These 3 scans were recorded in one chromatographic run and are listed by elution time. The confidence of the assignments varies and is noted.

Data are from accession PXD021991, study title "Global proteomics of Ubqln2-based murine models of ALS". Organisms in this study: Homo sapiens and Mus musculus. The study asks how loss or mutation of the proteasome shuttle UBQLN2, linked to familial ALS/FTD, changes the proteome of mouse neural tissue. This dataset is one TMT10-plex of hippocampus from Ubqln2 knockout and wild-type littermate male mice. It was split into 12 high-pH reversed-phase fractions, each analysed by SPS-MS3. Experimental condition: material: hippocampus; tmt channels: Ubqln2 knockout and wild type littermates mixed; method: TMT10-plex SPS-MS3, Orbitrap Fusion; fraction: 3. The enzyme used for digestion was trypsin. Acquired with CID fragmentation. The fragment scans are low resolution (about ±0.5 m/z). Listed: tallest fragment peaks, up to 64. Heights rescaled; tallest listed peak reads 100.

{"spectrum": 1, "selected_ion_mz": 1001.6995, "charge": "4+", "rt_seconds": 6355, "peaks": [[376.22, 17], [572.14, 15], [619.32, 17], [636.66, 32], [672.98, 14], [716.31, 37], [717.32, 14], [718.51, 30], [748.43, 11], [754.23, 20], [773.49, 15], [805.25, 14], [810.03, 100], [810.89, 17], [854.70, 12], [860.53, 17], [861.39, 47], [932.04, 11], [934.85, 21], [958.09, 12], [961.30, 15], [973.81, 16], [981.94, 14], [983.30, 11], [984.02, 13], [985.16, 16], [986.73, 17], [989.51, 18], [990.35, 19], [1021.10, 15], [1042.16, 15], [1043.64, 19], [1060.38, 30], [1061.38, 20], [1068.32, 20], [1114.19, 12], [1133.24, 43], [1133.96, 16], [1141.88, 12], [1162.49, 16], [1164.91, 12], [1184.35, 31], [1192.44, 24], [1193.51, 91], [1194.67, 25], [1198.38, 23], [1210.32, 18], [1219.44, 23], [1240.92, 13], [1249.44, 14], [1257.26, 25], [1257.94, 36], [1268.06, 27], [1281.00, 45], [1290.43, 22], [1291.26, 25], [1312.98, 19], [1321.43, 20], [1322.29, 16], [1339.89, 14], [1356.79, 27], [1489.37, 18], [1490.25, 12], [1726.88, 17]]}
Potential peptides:
1) [TMT6plex]-EDIESQETEAQEGEDDTFLTAQDGEEEENEK[TMT6plex] at M+1 (strong, 95%)
Monoisotopic mass: 4001.7551 Da
Cleavages seen: 15 of 30
Interpreted peaks:
ion	m/z
y1	376.22
y3	619.32
b4	716.31
b4 isotope	717.32
y10^2	718.51
y4	748.43
b12^2	810.03
y13^2	861.39
y15^2	985.16
b7	1060.38
b7 isotope	1061.38
b17^2	1068.32
b18-H2O^2	1133.24
b18^2	1141.88
y18^2	1164.91
y8	1192.44
y19^2	1193.51
b19^2	1198.38
y20^2	1257.94
b9 or y9-NH3	1290.43
y21^2	1321.43

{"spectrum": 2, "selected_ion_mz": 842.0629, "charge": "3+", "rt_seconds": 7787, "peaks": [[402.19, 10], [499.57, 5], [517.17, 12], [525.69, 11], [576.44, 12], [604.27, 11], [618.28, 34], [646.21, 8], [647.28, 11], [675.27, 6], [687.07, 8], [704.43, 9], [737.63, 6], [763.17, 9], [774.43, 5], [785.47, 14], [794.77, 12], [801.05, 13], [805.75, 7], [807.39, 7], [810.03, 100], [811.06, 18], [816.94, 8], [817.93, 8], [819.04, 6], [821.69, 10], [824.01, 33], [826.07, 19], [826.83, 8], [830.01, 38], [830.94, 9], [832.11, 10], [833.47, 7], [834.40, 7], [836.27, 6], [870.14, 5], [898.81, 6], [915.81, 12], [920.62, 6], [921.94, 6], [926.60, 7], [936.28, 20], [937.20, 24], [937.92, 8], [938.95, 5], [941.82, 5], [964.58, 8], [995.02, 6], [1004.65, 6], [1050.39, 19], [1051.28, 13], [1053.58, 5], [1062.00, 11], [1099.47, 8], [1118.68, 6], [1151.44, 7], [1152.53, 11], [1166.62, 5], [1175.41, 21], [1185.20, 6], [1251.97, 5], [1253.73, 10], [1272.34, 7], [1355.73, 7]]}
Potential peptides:
1) [TMT6plex]-GETC[Carbamidomethyl]FLLTTGDYTC[Carbamidomethyl]ASDGGIR at M+1 (very strong, 99%)
Monoisotopic mass: 2522.1620 Da
Cleavages seen: 9 of 20
Interpreted peaks:
ion	m/z
y4	402.19
y5 or b3	517.17
b7^2	525.69
y6	604.27
b10-H2O^2	646.21
y7	675.27
y13^2	687.07
b12-H2O^2 or y15-NH3^2	785.47
b12^2	794.77
y9	936.28
b6	937.20
b7	1050.39
b7 isotope	1051.28
y10	1099.47
b8	1151.44
b20^2	1175.41

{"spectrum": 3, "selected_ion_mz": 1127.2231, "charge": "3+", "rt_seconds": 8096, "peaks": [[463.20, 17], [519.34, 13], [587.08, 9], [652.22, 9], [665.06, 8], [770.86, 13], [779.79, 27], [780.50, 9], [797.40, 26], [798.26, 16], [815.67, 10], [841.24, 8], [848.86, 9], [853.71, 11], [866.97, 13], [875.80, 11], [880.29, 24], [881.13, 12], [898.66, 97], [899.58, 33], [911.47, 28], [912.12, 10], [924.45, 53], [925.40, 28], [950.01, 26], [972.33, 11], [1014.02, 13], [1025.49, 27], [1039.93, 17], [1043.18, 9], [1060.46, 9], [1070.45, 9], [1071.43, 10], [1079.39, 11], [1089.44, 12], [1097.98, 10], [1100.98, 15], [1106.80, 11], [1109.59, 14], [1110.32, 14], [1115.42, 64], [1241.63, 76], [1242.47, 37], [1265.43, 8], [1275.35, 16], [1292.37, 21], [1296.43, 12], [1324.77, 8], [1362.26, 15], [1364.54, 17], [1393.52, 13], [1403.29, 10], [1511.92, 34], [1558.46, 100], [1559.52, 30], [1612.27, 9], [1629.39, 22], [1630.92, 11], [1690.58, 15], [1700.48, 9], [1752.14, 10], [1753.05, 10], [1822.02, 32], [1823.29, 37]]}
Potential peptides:
1) [TMT6plex]-QN[Deamidated]GGPLTPGTSPTQLAAPVSFSTSTSSDSSGGR (moderate, 80%)
Interpreted peaks:
ion	m/z
y5	463.20
b4	587.08
y7	665.06
y16^2	779.79
b6	797.40
b6 isotope	798.26
y17^2	815.67
b16-H2O^2	866.97
b16^2	875.80
b7 or y19-H2O^2	898.66
b17^2	911.47
y22^2	1070.45
y26^2	1241.63
y13	1275.35
y27^2	1292.37
y32^2	1511.92
y16	1558.46
y16 isotope	1559.52
b17	1822.02